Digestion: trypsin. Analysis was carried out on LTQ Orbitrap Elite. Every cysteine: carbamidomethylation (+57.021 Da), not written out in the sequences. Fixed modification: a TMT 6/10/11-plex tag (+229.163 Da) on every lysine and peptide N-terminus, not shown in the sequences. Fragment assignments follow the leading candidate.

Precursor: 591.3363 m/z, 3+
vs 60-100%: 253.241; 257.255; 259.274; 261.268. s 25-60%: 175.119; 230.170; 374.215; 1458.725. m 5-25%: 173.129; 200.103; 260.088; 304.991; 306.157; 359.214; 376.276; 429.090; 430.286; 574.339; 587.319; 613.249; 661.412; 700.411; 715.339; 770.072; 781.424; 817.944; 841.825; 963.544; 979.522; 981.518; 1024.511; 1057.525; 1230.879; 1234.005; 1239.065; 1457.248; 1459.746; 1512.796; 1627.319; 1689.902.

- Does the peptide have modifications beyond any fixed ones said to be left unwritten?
  Modifications to report: none.

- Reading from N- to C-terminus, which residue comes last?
  R, arginine.

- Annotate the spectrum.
  y1 +R 175.119; y3 +AQ 374.215; y6 +PED 715.339; b1 +E 359.214; b3 +VE 587.319; b4 +L 700.411; a2 430.286; intact tag 230.170

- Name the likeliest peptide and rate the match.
  EVELKPEDAQR
Confidence: 99%
Lower-ranked matches: none close

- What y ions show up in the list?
  y1, y3 and y6.

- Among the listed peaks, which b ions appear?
  b1, b3 and b4.

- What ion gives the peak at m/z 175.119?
  Ion y1 is the peak at m/z 175.119: the last residue (R), charge 1+.

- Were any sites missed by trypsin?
  No.